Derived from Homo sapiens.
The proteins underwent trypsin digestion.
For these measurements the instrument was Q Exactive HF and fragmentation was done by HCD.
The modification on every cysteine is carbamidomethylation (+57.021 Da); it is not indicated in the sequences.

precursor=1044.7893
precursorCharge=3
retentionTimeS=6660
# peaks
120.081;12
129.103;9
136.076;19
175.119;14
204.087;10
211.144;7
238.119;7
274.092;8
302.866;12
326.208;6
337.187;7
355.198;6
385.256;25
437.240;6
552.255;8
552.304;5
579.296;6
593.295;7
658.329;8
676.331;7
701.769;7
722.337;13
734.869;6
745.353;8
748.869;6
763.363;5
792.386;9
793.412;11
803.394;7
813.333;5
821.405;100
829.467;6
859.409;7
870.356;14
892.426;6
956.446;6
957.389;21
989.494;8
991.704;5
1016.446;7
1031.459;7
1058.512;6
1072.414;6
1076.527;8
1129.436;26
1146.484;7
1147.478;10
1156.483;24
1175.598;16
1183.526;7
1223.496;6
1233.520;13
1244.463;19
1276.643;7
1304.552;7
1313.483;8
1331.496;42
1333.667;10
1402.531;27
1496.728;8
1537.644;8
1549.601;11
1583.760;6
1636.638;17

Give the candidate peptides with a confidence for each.
KYSDVEVPASVTGYSFASDGDSGTCS[+79.9663]PLR (very strong, 98%)

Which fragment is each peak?
175.12 is y1+ | 385.26 is y3+ | 552.26 is y4+ | 813.33 is y6+ | 870.36 is y7+ | 957.39 is y8+ | 1072.41 is y9+ | 1129.44 is y10+ | 1244.46 is y11+ | 1331.50 is y12+ | 1402.53 is y13+ | 701.77 is y13++ | 1549.60 is y14+ | 1636.64 is y15+ | 1156.48 is y22++ | 593.30 is b5+ | 722.34 is b6+ | 821.41 is b7+ | 989.49 is b9+ | 1076.53 is b10+ | 1175.60 is b11+ | 1276.64 is b12+ | 1333.67 is b13+ | 1496.73 is b14+ | 748.87 is b14++ | 1583.76 is b15+ | 792.39 is b15++ | 859.41 is y8-H3PO4+ | 1031.46 is y10-H3PO4+ | 1146.48 is y11-H3PO4+ | 1233.52 is y12-H3PO4+ | 1313.48 is y12-H2O+ | 1304.55 is y13-H3PO4+ | 1147.48 is y22-H2O++ | 803.39 is b7-H2O+ | 1058.51 is b10-H2O+ | 579.30 is b11-H2O++ | 658.33 is b13-H2O++ | 892.43 is b17-H2O++ | 793.41 is a7+ | 211.14 is internal PL | 355.20 is internal VPAS | 120.08 is imm(F) | 136.08 is imm(Y)

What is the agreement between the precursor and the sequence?
The m/z should be 1044.7883 in theory, so the error is +1.0 ppm.

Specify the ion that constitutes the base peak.
m/z 821.405 is identified as b7+, representing the first 7 residues (KYSDVEV), charge 1+.

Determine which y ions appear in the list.
y1, y3, y4, y6, y7, y8, y9, y10, y11, y12, y13, y14, y15 and y22.